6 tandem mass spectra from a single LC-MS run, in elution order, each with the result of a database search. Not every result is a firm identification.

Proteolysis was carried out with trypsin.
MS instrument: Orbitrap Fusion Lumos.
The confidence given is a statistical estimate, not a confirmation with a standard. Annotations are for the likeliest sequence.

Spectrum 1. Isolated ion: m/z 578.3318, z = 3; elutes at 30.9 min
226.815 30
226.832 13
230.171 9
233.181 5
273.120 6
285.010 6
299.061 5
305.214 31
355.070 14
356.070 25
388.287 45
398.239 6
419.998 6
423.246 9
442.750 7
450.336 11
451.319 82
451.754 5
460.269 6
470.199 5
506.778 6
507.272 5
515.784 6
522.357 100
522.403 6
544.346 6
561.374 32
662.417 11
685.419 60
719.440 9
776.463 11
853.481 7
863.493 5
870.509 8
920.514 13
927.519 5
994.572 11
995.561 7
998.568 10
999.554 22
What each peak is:
451.319  y1 +K(+304.21)
522.357  y2 +A
685.419  y3 +Y
870.509  y5 +GQ
561.374  b2 +K(+304.21)Q
662.417  b3 +T
719.440  b4 +G
776.463  b5 +G
863.493  b6 +S
920.514  b7 +G
853.481  y5-NH3
544.346  b2-NH3
423.246  b6-H2O++
451.754  b7-H2O++
515.784  b8-H2O++
273.120  SGQ internal
305.214  whole tag
Best candidate: K(+304.21)QTGGSGQYAK(+304.21)
Certainty: 95%
Error: -1.7 ppm

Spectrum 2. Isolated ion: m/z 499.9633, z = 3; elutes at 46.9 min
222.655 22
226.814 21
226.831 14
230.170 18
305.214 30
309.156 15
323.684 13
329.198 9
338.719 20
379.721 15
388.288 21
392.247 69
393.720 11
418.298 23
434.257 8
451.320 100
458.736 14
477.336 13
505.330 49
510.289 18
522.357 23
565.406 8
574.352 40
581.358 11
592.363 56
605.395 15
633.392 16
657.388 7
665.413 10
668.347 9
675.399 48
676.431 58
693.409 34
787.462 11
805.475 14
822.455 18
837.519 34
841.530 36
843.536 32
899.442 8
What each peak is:
451.320  y1 +K(+304.21)
522.357  y2 +A
605.395  y3 +T(-18.01)
676.431  y4 +A
338.719  y4++
805.475  y5 +E
392.247  b1 +(+304.21)-S
505.330  b2 +L
592.363  b3 +S
693.409  b4 +T
822.455  b5 +E
787.462  y5-H2O
574.352  b3-H2O
675.399  b4-H2O
477.336  a2
665.413  a4
305.214  whole tag
Best candidate: (+304.21)-SLSTEAT(-18.01)AK(+304.21)
Certainty: 90%
Error: -1.0 ppm

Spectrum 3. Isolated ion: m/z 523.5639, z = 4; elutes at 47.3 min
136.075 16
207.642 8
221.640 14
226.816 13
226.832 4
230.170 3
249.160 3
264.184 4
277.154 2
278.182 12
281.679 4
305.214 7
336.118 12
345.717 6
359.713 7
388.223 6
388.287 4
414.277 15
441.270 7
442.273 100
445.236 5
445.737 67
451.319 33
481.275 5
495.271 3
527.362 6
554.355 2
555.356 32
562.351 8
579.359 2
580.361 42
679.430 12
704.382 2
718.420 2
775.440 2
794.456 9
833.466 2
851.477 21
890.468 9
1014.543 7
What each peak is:
451.319  y1 +K(+304.21)
442.273  b1 +(+304.21)-H
221.640  b1++
555.356  b2 +I
278.182  b2++
718.420  b3 +Y
359.713  b3++
775.440  b4 +G
388.223  b4++
890.468  b5 +D
445.737  b5++
495.271  b6++ +V
414.277  a1
527.362  a2
249.160  IY-CO internal
277.154  IY internal
336.118  YGD internal
562.351  EK(+304.21) internal
136.075  imm Y
305.214  whole tag
Best candidate: (+304.21)-HIYGDVEK(+304.21)SK(+304.21) selected as M+3
Certainty: 99%

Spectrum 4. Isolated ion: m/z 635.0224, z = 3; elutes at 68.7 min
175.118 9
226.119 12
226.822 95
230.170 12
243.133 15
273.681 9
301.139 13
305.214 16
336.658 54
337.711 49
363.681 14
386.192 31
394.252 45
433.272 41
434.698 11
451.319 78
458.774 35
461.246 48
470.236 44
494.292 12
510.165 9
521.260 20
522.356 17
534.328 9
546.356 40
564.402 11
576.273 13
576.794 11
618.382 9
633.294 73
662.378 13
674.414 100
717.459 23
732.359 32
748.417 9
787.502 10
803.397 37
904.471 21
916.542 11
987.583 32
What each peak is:
175.118  y1 +R
461.246  y5
576.273  y6 +N(+0.98)
633.294  y7 +G
732.359  y8 +V
803.397  y9 +A
433.272  b1 +(+304.21)-Q
546.356  b2 +I
674.414  b3 +Q
787.502  b4 +I
916.542  b5 +E
987.583  b6 +A
305.214  whole tag
Best candidate: (+304.21)-QIQIEAIAVGN(+0.98)GTAGR
Certainty: 99%
Error: -2.2 ppm

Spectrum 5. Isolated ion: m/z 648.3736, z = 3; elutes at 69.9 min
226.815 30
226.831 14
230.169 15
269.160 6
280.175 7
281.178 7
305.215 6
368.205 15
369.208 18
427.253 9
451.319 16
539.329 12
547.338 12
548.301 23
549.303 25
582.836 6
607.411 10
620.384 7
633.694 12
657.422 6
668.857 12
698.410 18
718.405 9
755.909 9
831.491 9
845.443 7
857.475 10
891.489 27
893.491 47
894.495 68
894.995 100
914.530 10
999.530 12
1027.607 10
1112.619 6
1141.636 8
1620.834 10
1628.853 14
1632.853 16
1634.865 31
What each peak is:
451.319  y1 +K(+304.21)
607.411  y3 +GV
999.530  y7
1112.619  y8 +I
698.410  y11++ +VAL
548.301  b3 +(+304.21)-GAD
718.405  b5 +VA
831.491  b6 +L
305.215  whole tag
Best candidate: (+304.21)-GADVALIGTPDGVK(+304.21), carrying a sodium ion in place of a proton (+21.982 Da) at an undetermined site
Certainty: 40%
Other possibilities: anything else [60%]

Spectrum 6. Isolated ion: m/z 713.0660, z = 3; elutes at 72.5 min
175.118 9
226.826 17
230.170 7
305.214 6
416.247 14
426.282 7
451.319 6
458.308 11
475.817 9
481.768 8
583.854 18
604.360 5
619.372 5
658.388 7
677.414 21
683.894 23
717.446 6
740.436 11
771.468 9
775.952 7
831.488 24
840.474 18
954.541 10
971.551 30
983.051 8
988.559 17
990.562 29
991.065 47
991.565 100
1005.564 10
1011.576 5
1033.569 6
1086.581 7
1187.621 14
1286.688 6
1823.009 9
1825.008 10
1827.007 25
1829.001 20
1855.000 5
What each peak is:
451.319  y1 +K(+304.21)
677.414  y3 +PE
604.360  b3 +(+304.21)-GEI
717.446  b4 +L
831.488  b6 +GG
1033.569  b8 +MA
1005.564  a8
305.214  whole tag
Best candidate: (+304.21)-GEILGGMAAVEQPEK(+304.21)
Certainty: 90%
Error: +0.7 ppm